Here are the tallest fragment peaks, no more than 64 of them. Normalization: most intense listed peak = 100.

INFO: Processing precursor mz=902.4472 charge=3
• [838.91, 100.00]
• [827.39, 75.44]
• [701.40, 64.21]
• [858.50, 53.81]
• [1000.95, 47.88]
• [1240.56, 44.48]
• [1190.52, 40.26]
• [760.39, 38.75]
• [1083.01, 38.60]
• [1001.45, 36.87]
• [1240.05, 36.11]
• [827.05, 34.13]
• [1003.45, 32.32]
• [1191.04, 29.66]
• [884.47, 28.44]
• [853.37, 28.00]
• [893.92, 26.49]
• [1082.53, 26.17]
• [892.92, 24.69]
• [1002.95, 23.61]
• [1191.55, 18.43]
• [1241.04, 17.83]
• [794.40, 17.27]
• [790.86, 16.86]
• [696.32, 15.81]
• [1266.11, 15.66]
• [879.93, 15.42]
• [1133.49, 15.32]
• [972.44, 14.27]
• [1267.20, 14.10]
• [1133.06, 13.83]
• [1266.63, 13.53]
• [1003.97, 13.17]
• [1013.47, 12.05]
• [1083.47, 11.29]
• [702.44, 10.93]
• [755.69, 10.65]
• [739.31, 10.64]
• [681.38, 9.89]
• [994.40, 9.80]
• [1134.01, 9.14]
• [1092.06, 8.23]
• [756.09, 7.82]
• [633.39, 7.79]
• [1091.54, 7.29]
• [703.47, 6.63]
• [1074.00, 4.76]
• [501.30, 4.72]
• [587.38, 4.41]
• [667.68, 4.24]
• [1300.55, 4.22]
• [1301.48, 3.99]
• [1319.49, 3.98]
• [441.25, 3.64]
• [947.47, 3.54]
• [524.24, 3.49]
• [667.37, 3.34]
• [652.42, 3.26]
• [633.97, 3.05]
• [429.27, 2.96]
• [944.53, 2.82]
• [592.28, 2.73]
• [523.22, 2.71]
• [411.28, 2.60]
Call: IIVDTYGGQGSHGGGAFSGKDPSKVDR
P(correct): 99%
Not ruled out: n/a
Modifications: none; Calculated mass: 2704.3205 Da; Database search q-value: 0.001; From protein: S-adenosylmethionine synthase (metK, A0A1E7YYR9); Protein positions: 250-276; Protein's organism: Acidithiobacillus caldus
Annotation:
| m/z | ion |
|---|---|
| 701.40 | y6 |
| 944.53 | y8 |
| 1001.45 | y9 |
| 501.30 | y9^2 |
| 739.31 | y15^2 |
| 879.93 | y18^2 |
| 972.44 | y20^2 |
| 1000.95 | y21^2 |
| 1082.53 | y22^2 |
| 1133.49 | y23^2 |
| 1190.52 | y24^2 |
| 794.40 | y24^3 |
| 1240.56 | y25^2 |
| 827.39 | y25^3 |
| 441.25 | b4 |
| 947.47 | b9 |
| 1091.54 | b11 |
| 853.37 | b18^2 |
| 1003.45 | b21^2 |
| 1266.11 | b26^2 |
| 524.24 | b5-H2O |
| 702.44 | y6 M+1 |

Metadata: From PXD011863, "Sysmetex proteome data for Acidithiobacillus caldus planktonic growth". The specimen is from Acidithiobacillus caldus. Part of a biomining project studying planktonic and mineral-attached (biofilm) cells of acidophilic bacteria during chalcopyrite bioleaching, alone or in combinations and inoculation orders. This dataset holds proteomes of planktonic Acidithiobacillus caldus cells. The sample: material: planktonic cells. Digestion protease: trypsin. Data acquired on LTQ Orbitrap Elite. Fragment m/z values are accurate only to about 0.5.